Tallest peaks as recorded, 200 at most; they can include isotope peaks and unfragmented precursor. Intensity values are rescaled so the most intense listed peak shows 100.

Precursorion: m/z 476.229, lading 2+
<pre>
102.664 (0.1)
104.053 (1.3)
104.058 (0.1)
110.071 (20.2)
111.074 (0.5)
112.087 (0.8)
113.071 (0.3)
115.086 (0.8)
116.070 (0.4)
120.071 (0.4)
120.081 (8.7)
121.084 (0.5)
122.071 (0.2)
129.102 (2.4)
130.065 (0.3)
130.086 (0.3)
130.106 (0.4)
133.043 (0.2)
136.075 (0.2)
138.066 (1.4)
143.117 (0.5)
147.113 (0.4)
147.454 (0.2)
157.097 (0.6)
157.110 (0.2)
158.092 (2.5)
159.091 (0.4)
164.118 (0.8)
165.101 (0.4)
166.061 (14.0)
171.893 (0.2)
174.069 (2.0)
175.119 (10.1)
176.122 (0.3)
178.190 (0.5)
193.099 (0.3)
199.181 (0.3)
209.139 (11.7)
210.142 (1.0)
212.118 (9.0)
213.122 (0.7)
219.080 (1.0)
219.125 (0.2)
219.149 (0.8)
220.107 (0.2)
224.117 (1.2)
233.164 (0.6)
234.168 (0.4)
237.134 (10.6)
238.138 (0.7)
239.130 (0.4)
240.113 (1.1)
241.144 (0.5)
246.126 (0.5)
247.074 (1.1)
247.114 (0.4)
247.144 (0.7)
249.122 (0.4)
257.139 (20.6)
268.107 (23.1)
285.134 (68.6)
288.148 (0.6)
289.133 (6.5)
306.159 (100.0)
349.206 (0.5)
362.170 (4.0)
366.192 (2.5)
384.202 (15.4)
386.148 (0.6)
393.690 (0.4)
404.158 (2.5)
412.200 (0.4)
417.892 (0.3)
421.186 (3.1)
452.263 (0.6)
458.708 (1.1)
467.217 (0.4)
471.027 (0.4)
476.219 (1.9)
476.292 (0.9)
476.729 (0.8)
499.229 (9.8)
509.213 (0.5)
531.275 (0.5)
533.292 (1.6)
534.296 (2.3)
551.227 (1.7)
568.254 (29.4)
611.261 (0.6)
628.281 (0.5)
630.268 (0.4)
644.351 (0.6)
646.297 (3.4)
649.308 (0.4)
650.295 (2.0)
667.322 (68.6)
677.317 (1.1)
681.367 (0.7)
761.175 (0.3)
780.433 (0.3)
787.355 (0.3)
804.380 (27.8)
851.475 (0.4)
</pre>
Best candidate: FHVFDMR (99%)
Formula: C44H62N12O10S
Intensity explained: 84%
Interpreted peaks:
  104.053 imm M
  110.071 imm H
  111.074 imm H isotope
  112.087 imm R-NH3
  120.081 imm F
  121.084 imm F isotope
  157.110 y1-H2O+
  158.092 y1-NH3+
  175.119 y1+
  176.122 y1+ isotope
  209.139 int(HV-CO)
  210.142 int(HV-CO) isotope
  219.080 int(DM-CO)
  219.149 int(VF-CO)
  237.134 int(HV)
  238.138 int(HV) isotope
  247.074 int(DM)
  247.144 int(VF)
  257.139 a2+
  285.134 b2+
  288.148 y2-H2O+
  289.133 y2-NH3+
  306.159 y2+
  362.170 int(VFD)
  366.192 b3-H2O+
  384.202 b3+
  393.690 y6-H2O++
  404.158 y3-NH3+
  421.186 y3+
  499.229 int(HVFD)
  531.275 b4+
  551.227 y4-NH3+
  568.254 y4+
  628.281 b5-H2O+
  646.297 b5+
  649.308 y5-H2O+
  650.295 y5-NH3+
  667.322 y5+
  787.355 y6-NH3+
  804.380 y6+

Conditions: Digestion of the proteins employed trypsin. Run on Orbitrap Fusion Lumos.